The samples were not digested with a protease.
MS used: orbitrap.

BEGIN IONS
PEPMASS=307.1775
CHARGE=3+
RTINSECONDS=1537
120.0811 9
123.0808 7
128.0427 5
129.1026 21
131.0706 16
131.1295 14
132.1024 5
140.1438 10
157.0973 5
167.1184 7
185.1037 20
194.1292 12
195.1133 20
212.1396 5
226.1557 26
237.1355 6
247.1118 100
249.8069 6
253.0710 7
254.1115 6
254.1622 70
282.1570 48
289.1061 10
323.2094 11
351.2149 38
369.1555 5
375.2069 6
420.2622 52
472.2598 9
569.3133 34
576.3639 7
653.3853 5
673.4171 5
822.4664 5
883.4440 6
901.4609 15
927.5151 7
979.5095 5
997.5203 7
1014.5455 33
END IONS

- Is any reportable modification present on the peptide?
  No, none to report.

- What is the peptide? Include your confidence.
  PRPPPKPM [very high, 99%]

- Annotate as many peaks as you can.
  y2: 247.1118
b2: 254.1622
internal-PPPK: 420.2622
b3: 351.2149
y5: 569.3133
internal-PPK: 323.2094
y4: 472.2598
y3: 375.2069
b2-17: 237.1355
b6: 673.4171
y7: 822.4664